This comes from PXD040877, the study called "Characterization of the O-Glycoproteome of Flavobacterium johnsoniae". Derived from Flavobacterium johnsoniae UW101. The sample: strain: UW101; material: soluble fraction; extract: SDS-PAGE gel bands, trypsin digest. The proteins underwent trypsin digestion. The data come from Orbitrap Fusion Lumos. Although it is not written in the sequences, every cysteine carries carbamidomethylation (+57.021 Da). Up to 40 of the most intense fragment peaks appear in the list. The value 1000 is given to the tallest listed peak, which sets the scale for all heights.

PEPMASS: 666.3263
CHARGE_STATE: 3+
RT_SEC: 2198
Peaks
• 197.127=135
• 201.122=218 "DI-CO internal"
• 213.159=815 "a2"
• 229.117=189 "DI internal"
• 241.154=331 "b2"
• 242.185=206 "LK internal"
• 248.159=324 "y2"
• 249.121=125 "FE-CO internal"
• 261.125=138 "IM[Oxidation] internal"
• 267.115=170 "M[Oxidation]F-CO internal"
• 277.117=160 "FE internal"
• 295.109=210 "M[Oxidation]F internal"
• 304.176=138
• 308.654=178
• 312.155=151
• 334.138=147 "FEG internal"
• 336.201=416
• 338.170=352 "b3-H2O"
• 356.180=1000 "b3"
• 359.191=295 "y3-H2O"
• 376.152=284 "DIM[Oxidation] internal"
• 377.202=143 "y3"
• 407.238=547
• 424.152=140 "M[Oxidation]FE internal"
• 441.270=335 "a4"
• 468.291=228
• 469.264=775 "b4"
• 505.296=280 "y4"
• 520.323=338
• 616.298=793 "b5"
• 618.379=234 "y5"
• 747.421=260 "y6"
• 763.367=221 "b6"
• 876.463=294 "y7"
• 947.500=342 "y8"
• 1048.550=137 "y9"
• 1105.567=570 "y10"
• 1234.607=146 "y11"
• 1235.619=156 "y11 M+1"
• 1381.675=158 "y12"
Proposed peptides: {"[Delta:H(2)C(2)]-ITDIM[Oxidation]FEGTAEELKETK": "very likely"}
Error: -7.0 ppm
Intensity explained: 82%
Protein match: Malonyl CoA-acyl carrier protein transacylase (Fjoh_1730, A5FJ54)
Species: Flavobacterium johnsoniae
Order not fixed by the main ion series: I1-T2, T16-K17